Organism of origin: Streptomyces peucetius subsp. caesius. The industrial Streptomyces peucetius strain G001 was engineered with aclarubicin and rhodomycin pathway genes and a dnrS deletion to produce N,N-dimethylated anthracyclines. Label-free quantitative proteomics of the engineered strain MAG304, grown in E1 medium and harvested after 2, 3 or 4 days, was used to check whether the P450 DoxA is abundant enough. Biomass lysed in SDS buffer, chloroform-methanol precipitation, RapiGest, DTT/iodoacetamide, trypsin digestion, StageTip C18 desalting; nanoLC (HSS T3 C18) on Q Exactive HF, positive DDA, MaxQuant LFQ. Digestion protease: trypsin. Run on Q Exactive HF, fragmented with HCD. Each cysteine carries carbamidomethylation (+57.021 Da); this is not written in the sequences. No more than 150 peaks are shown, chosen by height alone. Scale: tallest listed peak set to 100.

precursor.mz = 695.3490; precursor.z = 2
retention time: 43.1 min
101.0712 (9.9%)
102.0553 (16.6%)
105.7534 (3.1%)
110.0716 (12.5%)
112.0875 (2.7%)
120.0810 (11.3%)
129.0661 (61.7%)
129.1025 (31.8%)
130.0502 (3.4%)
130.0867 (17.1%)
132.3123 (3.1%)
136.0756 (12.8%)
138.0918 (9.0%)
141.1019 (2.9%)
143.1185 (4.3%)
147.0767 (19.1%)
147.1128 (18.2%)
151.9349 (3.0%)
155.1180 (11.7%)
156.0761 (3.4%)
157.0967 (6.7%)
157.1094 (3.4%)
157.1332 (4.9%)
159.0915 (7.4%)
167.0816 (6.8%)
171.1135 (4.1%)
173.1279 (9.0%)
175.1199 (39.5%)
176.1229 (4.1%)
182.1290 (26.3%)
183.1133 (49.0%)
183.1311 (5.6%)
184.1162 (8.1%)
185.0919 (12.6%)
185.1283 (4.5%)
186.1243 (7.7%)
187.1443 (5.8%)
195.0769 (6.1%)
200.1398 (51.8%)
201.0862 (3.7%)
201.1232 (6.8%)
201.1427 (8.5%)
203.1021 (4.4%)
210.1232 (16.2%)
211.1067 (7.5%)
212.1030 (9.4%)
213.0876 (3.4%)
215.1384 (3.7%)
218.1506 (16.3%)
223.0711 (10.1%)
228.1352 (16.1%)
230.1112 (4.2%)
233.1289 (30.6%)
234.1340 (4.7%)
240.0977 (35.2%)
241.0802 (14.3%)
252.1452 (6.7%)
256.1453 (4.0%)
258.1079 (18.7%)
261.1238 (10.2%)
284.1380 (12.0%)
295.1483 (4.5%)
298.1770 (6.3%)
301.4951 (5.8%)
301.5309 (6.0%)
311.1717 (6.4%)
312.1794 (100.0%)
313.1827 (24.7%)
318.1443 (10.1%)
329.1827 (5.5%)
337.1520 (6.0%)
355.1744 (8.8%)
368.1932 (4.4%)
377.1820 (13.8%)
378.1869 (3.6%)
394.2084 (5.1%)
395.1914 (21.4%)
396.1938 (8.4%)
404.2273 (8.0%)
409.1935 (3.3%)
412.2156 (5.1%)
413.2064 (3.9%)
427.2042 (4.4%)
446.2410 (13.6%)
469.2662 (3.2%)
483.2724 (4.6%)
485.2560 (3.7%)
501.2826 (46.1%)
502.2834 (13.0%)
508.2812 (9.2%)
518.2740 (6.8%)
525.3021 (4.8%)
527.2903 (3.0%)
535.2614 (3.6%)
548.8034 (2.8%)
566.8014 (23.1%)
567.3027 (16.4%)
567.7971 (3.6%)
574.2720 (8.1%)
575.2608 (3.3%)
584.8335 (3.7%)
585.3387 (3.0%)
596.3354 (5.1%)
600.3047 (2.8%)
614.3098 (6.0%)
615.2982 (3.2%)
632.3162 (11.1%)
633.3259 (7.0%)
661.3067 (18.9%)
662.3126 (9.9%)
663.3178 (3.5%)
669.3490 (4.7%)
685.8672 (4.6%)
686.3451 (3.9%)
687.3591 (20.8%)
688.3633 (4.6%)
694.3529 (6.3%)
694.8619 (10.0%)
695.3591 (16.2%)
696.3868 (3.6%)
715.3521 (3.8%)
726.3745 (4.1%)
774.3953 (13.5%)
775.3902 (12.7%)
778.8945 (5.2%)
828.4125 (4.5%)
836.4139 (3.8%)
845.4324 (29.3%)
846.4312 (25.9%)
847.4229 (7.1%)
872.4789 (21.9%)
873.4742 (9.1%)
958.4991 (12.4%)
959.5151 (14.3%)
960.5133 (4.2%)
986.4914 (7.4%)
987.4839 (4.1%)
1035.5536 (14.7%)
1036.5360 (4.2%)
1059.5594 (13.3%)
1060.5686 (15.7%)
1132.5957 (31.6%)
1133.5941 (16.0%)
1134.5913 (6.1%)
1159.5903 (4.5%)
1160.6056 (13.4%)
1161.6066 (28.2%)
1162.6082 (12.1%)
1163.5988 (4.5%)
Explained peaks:
147.1128	y1
218.1506	y2
404.2273	y3
501.2826	y4
687.3591	y5
872.4789	y7
1035.5536	y8
518.2740	y8^2
1132.5957	y9
566.8014	y9^2
258.1079	b2
129.1025	y1-H2O
130.0867	y1-NH3
200.1398	y2-H2O
201.1232	y2-NH3
483.2724	y4-H2O
240.0977	b2-H2O
241.0802	b2-NH3
337.1520	b3-H2O
102.0553	a1
230.1112	a2
686.3451	precursor-H2O^2
318.1443	int(PYG)
355.1744	int(PWA)
446.2410	int(PYGK)
632.3162	int(PYGKW)
101.0712	imm(Q)
136.0756	imm(Y)
159.0915	imm(W)
201.1427	y2-H2O isotope
502.2834	y4 isotope
567.3027	y9^2 isotope
688.3633	y5 isotope
1133.5941	y9 isotope
1134.5913	y9 2nd isotope
ID: EQPYGKWPWAK
Confidence in the match: 90%
Mods: none
Matched intensity: 33%
Bonds covered: 8 of 10